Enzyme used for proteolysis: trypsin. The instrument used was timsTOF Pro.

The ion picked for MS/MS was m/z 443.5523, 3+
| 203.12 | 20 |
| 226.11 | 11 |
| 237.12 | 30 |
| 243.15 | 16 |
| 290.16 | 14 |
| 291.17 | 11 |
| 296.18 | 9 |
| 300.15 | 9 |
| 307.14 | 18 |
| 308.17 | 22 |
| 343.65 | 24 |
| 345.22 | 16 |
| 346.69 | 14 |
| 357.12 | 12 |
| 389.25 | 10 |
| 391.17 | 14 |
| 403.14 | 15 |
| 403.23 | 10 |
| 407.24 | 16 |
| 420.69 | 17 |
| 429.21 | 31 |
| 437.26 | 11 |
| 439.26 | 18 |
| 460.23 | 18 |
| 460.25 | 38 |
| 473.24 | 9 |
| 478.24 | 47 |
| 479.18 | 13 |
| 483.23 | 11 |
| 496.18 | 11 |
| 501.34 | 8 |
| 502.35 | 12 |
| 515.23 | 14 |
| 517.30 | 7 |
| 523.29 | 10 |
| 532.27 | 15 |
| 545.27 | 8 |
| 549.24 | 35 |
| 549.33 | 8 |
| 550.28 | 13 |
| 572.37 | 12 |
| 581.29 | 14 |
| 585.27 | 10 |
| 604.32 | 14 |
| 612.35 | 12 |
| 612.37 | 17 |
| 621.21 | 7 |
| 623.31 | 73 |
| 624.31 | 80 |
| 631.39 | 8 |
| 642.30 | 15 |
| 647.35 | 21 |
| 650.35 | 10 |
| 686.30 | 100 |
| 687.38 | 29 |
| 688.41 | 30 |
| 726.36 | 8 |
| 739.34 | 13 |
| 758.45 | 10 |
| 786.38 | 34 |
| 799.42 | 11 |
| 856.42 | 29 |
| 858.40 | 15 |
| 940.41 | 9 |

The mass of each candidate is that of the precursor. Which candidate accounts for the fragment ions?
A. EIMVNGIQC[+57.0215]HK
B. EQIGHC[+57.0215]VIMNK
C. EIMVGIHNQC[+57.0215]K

C: EIMVGIHNQC[+57.0215]K. The b and y ions that match come to 3 for A, 0 for B and 7 for C.

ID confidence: near certain, 99%
Peak identities:
y2	307.14
y4	549.24
y5	686.30
y5++	343.65
y7	856.42
y8++	478.24
b4	473.24
int. GIH	308.17